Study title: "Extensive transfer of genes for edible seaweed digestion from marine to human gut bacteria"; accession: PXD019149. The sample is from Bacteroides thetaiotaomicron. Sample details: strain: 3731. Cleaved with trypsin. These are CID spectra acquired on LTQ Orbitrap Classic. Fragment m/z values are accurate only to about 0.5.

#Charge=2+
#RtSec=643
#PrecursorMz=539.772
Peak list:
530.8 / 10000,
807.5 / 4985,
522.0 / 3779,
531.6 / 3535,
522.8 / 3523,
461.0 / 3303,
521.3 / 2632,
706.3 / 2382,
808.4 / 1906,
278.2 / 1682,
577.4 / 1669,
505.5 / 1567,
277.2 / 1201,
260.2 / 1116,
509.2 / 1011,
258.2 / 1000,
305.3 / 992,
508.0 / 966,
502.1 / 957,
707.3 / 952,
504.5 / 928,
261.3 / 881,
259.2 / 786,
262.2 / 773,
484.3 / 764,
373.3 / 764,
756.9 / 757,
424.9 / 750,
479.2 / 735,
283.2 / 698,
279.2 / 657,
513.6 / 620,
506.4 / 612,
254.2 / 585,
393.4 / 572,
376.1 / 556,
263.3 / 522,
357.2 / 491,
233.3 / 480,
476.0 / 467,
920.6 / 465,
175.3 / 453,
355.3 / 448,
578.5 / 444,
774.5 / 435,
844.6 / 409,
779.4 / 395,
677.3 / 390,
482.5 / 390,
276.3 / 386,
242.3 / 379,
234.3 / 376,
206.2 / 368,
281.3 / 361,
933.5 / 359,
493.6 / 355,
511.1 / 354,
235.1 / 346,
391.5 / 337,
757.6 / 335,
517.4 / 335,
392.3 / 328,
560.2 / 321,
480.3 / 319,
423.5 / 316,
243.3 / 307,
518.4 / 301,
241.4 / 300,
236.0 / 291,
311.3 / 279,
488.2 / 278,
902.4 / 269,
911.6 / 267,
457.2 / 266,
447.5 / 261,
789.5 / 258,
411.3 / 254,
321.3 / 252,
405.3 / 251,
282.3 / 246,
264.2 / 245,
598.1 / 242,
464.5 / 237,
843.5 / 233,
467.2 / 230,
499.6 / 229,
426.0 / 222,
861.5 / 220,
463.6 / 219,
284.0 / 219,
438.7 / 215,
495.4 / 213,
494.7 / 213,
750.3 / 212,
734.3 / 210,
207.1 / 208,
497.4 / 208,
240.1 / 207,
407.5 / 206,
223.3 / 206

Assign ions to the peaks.
y3 +SAK 305.3, y6 +NSA 577.4, y7 +E 706.3, y8 +T 807.5, y9 +I 920.6, y9 2+ 461.0, b4 373.3, b8 774.5, b9 +S 861.5, y8-H2O 789.5, b3-H2O 254.2, b4-H2O 355.3, b9-H2O 843.5, p-H2O 2+ 530.8, y6 iso1 578.5, y7 iso1 707.3, y8 iso1 808.4

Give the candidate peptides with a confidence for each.
GTITENSASAK
Confidence: 99%

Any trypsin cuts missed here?
Count: 0.

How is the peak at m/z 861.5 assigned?
Identity of m/z 861.5: b9 - the first 9 residues (GTITENSAS), charge 1+.